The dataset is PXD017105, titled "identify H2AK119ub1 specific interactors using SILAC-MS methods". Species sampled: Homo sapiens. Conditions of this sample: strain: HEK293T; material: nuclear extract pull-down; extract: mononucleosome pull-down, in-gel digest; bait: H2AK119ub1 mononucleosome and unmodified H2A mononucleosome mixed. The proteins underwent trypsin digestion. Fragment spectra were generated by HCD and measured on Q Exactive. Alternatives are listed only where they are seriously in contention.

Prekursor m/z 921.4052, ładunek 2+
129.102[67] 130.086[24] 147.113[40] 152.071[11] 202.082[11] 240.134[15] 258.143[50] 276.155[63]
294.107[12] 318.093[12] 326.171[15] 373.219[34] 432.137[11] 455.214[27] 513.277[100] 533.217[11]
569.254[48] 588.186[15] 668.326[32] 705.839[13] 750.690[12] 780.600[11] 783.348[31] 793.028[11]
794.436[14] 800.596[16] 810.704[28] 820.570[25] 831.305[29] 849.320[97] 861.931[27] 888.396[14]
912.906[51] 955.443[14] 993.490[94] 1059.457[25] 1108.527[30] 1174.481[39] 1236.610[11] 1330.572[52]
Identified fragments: no assignments
What it could be: no reliable match
Measured neutral mass: 1840.796 Da